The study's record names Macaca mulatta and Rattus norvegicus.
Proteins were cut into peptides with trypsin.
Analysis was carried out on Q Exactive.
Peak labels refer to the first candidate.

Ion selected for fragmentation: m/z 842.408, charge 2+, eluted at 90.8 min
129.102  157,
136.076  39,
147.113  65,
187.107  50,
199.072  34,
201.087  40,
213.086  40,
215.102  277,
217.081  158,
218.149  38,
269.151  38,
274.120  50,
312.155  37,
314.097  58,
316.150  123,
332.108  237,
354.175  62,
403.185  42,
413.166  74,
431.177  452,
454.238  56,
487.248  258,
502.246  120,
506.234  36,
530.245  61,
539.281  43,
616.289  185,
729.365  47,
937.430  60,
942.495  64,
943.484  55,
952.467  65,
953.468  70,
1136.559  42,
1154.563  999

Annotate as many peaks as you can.
147.11 y1 +K, 218.15 y2 +A, 487.25 y5 +GPD, 616.29 y6 +E, 942.50 y9 +VNI, 1154.56 y11 +PD, 215.10 b2 +VD, 316.15 b3 +T, 431.18 b4 +D, 530.25 b5 +V, 129.10 y1-H2O, 1136.56 y11-H2O, 413.17 b4-H2O, 937.43 b9-H2O, 187.11 a2, 403.19 a4, 502.25 a5, 199.07 int DT-H2O, 213.09 int PD, 217.08 int DT, 312.16 int DVP, 314.10 int DTD-H2O, 332.11 int DTD, 539.28 int PDVNI

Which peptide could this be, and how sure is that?
VDTDVPDVNIEGPDAK
Estimated confidence: secure

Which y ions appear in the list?
y1, y2, y5, y6, y9 and y11.

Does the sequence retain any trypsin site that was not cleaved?
Missed sites: 0.